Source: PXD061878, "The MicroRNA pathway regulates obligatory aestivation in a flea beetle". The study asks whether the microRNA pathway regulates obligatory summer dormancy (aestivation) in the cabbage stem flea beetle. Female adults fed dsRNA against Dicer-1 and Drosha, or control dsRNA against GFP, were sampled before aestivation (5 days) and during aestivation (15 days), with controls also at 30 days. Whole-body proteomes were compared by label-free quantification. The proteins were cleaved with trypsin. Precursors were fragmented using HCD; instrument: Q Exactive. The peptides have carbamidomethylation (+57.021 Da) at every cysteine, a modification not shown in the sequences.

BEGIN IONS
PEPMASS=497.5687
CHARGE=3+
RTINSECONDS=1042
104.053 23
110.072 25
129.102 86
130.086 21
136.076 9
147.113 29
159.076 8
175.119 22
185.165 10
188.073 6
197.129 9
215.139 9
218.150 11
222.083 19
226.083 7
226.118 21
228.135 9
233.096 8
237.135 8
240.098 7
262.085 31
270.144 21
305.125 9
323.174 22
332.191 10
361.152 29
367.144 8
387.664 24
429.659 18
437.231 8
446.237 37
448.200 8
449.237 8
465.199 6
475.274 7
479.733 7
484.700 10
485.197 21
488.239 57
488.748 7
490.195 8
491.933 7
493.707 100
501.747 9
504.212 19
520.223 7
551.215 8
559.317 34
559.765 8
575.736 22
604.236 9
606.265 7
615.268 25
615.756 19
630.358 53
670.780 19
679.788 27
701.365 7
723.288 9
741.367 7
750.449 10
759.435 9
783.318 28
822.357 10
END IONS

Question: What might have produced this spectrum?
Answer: TCVENEQALNNAK
Confidence: confident, 99%
Next best: none found

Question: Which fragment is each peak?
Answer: 147.113 (y(1)), 218.150 (y(2)), 332.191 (y(3)), 446.237 (y(4)), 559.317 (y(5)), 630.358 (y(6)), 262.085 (b(2)), 361.152 (b(3)), 490.195 (b(4)), 604.236 (b(5)), 129.102 (y(1)-H2O), 130.086 (y(1)-NH3)

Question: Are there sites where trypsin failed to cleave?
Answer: No missed cleavages.

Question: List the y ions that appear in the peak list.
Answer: y1, y2, y3, y4, y5 and y6.

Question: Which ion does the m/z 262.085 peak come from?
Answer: The identity of the m/z 262.085 peak is b(2): the first 2 residues (TC), charge 1+.

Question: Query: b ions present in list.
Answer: b2, b3, b4 and b5.